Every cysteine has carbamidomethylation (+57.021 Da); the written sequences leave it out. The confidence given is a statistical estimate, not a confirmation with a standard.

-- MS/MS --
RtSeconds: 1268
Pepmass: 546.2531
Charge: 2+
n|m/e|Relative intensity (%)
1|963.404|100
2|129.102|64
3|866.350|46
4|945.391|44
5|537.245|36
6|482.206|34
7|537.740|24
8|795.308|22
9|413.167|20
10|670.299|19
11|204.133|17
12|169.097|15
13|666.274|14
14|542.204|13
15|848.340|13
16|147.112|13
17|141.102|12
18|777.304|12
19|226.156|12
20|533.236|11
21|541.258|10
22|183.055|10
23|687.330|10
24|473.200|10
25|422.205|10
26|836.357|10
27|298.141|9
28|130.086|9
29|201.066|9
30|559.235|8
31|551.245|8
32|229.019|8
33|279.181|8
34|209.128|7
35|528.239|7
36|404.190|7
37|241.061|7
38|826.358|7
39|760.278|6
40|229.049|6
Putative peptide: KPAEDEW(diox)GK
Probability correct: 0.90
Calculated monoisotopic mass: 1090.4931 Da | Error: -1.3 ppm | Share of listed intensity explained: 89% | Bonds covered: 8 of 8 | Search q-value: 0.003 | Protein's organism: Homo sapiens | Measured neutral mass: 1090.492 Da | Order not shown by the fragments: none
Labelled peaks:
mz,ion
129.102,y(1)-H2O
130.086,y(1)-NH3
141.102,internal PA-CO
147.112,y(1)
169.097,internal PA
204.133,y(2)
209.128,b(2)-NH3
226.156,b(2)
279.181,b(3)-H2O
298.141,internal PAE
404.190,y(3)-H2O
413.167,internal PAED
422.205,y(3)
473.200,b(8)++
482.206,y(8)++
533.236,y(4)-H2O
537.245,precursor-H2O++
537.740,precursor-NH3++
541.258,b(5)
542.204,internal PAEDE
551.245,y(4)
666.274,y(5)
670.299,b(6)
760.278,internal PAEDEW(diox)
777.304,y(6)-H2O
795.308,y(6)
848.340,y(7)-H2O
866.350,y(7)
945.391,b(8)
963.404,y(8)

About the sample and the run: The sample is from Homo sapiens. 1% sarkosyl extraction of frontal cortex, 100,000g pellet, trypsin or Lys-N digestion, stable isotope labelled standards, label-free LC-MS/MS on Orbitrap. Sample details: material: frontal cortex; clinical group: Alzheimer's disease. Enzymatic digestion was performed using trypsin. The peptide ions were fragmented by HCD; the mass spectrometer was Orbitrap Eclipse.